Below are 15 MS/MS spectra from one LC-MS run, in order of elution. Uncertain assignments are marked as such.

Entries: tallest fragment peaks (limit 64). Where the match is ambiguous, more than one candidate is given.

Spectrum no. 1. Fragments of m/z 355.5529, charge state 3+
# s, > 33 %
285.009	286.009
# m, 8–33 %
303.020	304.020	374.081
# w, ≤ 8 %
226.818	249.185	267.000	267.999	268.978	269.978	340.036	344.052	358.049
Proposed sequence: no reliable match

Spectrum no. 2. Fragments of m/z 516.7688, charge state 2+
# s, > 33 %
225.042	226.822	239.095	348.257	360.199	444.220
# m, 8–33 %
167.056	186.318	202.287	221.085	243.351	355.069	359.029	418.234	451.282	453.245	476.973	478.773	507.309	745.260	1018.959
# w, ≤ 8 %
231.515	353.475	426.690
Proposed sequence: not identified

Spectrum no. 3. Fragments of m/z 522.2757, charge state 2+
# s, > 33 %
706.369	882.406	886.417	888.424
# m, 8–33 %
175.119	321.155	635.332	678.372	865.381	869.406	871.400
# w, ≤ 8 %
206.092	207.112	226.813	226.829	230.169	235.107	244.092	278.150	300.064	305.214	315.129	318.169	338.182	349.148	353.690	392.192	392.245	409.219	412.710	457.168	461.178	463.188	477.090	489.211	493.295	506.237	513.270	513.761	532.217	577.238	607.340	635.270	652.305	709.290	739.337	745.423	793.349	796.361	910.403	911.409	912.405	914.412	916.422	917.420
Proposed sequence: [TMTpro]-SGGEAYR, 0.40
Identified fragments:
- y1, 175.119
- internal-GGE, 244.092
- cleaved tag, 305.214
- internal-GGEA, 315.129
- y2-NH3, 321.155
- y2, 338.182
- y3-NH3, 392.192
- b1, 392.245
- y3, 409.219
- precursor-H2O^2+, 513.270
- precursor-NH3^2+, 513.761
- a4, 607.340
- b4, 635.332
- y6, 652.305
- a5, 678.372
- b5, 706.369

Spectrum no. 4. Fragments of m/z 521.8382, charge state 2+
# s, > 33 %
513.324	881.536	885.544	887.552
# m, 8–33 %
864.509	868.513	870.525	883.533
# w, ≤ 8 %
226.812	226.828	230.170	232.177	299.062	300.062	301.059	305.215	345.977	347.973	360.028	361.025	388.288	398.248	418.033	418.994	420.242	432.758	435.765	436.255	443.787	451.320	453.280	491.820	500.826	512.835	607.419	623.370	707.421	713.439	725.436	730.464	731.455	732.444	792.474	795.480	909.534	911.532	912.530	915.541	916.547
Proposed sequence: not identified

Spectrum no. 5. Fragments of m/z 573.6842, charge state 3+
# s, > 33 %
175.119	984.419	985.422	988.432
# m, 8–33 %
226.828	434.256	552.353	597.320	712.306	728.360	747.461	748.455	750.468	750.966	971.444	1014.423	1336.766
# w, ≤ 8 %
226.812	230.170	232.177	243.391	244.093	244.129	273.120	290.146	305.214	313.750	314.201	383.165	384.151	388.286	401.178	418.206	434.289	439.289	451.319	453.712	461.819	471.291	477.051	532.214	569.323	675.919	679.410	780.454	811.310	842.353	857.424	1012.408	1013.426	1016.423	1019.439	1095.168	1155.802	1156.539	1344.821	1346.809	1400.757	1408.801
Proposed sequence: no peptide assigned

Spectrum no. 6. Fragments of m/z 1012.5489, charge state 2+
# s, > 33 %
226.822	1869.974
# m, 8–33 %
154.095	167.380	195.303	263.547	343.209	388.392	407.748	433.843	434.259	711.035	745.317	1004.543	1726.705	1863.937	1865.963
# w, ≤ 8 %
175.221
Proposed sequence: no confident match

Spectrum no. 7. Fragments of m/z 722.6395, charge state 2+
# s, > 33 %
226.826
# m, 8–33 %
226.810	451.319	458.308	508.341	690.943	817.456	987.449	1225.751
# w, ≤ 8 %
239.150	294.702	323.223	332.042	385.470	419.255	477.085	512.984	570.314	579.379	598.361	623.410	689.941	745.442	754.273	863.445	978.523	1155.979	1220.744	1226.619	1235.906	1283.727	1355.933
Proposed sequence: no confident match

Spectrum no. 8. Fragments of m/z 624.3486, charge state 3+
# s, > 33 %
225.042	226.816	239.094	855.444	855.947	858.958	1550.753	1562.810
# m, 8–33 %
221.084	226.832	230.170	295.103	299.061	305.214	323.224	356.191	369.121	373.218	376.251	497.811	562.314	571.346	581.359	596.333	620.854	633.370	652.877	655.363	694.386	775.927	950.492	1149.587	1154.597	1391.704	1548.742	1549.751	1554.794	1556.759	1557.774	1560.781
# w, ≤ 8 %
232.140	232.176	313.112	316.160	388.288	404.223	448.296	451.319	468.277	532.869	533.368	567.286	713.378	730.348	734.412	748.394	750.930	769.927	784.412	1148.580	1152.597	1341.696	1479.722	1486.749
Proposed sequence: no reliable match

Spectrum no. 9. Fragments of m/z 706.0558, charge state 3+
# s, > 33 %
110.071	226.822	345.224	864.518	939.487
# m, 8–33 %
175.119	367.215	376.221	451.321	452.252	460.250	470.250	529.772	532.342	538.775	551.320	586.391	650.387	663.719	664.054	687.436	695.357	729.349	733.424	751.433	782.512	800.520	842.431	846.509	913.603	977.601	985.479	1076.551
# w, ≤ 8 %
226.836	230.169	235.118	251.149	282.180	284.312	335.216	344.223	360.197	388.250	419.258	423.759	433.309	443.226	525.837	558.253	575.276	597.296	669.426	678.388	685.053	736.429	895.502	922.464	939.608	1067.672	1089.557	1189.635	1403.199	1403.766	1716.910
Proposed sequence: unknown

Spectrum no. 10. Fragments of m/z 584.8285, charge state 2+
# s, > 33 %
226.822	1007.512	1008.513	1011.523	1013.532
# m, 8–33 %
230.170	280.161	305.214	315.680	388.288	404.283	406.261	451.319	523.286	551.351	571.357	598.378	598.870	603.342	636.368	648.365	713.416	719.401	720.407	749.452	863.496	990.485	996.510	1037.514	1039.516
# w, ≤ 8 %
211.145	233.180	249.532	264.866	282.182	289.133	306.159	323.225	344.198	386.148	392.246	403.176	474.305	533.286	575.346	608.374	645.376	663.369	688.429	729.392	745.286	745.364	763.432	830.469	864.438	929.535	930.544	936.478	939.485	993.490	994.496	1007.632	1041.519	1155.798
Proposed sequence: [TMTpro]-SMILNMR, 0.40
Identified fragments:
- y2-NH3, 289.133
- cleaved tag, 305.214
- y2, 306.159
- b1, 392.246
- y3-NH3, 403.176
- b2, 523.286
- y4, 533.286
- a3, 608.374
- b3, 636.368
- b4, 749.452
- b5, 863.496

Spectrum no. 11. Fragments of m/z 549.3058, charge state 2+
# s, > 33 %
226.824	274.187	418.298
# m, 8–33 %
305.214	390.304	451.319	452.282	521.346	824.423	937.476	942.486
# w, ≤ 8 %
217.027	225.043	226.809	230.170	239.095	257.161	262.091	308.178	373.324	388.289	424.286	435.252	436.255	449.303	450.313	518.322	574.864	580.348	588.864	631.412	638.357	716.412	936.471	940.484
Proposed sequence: unassigned

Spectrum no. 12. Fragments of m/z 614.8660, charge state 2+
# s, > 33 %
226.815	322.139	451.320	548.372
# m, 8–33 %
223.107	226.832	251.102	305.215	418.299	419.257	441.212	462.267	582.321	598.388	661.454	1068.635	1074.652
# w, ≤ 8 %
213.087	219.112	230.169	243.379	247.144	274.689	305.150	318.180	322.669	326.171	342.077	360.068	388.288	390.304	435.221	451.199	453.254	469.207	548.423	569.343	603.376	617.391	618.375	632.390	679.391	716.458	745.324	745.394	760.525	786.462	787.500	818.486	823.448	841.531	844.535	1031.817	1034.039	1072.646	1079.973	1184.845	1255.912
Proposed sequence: unidentified

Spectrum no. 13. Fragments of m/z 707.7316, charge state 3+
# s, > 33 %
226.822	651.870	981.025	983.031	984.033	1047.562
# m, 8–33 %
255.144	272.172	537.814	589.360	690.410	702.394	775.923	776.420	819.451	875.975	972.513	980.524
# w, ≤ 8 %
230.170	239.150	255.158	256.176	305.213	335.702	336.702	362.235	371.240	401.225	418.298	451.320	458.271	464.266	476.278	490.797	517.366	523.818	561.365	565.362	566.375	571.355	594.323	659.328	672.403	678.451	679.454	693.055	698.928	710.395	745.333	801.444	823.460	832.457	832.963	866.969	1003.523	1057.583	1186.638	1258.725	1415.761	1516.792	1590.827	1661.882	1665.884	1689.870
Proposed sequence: [TMTpro]-GNLTEVRPTFMISVPR, 0.99
Formula: C88[13C]7H158N24[15N]2O26S | Calculated monoisotopic mass: 2120.1737 Da | Error: -0.3 ppm | Bond coverage: 11 of 15 | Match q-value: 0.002 | Protein match: Long-chain fatty-acid-CoA ligase (Bd3149, Q6MIK6) | Location: 257-272 | Stretches of unproven order: V6-R7, P8-F10, P15-R16
Identified fragments:
- y2-NH3, 255.144
- y2, 272.172
- cleaved tag, 305.213
- b1, 362.235
- y3, 371.240
- y4, 458.271
- b2, 476.278
- b7^2+, 537.814
- a3, 561.365
- y5, 571.355
- b3, 589.360
- y11^2+, 651.870
- b4-H2O, 672.403
- b4, 690.410
- y6, 702.394
- b10^2+, 710.395
- b11^2+, 775.923
- b11^2+ iso1, 776.420
- b5-H2O, 801.444
- b5, 819.451
- y14^2+, 823.460
- b12^2+, 832.457
- b12^2+ iso1, 832.963
- b13-H2O^2+, 866.969
- b13^2+, 875.975
- y9, 1047.562
- b7-NH3, 1057.583
- y10-NH3, 1186.638

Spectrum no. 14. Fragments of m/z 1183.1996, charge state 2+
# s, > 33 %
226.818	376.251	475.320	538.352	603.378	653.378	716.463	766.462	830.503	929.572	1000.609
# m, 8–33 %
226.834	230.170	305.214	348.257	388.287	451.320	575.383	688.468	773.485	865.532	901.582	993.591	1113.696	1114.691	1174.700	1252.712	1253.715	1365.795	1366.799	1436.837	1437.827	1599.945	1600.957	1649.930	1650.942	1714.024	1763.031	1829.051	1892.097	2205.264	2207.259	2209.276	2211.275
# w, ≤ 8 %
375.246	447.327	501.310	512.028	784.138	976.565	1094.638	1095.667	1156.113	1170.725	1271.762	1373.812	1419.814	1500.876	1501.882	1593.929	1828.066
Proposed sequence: no confident match

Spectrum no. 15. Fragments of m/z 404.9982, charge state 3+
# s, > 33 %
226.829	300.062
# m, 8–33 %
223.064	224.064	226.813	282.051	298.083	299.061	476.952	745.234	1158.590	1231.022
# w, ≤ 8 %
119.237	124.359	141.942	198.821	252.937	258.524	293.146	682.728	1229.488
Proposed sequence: unknown

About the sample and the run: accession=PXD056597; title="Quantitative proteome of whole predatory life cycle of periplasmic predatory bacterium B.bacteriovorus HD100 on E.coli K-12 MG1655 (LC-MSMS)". Organism: Bdellovibrio bacteriovorus HD100. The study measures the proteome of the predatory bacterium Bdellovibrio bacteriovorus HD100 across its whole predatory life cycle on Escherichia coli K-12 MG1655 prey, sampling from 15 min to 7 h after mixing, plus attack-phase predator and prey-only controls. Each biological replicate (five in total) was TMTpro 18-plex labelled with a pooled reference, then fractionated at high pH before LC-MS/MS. Sample conditions: strain: HD100 and K-12 MG1655; material: cell pellet; genotype: wild type; medium: Ca/HEPES buffer. Peptides were produced with trypsin as the protease. Instrument | Orbitrap Fusion Lumos.